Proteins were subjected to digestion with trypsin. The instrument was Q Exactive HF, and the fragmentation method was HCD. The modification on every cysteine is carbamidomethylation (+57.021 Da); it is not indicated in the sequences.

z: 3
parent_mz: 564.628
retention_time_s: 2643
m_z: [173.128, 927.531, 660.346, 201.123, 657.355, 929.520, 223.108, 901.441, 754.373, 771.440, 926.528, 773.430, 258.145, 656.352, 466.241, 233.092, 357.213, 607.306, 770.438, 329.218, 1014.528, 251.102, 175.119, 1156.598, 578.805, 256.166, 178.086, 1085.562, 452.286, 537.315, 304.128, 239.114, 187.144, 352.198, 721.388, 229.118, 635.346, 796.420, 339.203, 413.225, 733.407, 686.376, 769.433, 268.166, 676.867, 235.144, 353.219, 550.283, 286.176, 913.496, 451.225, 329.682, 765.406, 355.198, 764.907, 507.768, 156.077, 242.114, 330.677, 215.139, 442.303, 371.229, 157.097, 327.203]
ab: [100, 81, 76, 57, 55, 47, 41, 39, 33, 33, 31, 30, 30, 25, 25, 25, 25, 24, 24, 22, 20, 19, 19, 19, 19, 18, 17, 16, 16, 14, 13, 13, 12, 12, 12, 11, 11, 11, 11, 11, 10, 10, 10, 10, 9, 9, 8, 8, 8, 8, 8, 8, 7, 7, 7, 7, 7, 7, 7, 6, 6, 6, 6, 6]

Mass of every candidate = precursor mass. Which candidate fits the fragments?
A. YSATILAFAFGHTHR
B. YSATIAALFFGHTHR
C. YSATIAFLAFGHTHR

YSATIAALFFGHTHR, listed as B. Count the b and y ions that match: 12 for A, 16 for B and 12 for C.

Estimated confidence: near certain
Marked peaks: 175.119: y1, 223.108: a2, 233.092: b2-18, 251.102: b2, 256.166: int. IAA, 268.166: int. ATI-18, 286.176: int. ATI, 304.128: b3-18, 413.225: y3, 451.225: y7^2, 507.768: y8^2, 550.283: y4, 578.805: y10^2, 607.306: b6, 635.346: y11^2, 676.867: y12-18^2, 721.388: y13^2, 754.373: y6, 764.907: y14^2, 765.406: y14^2 isotope, 901.441: y7, 1014.528: y8, 1085.562: b10, 1156.598: y10
Likely also present: TVGVLPPTWR, charge 2, m/z 563.32; its peaks: 201.123: b2, 258.145: b3, 357.213: b4, 656.352: y5, 769.433: y6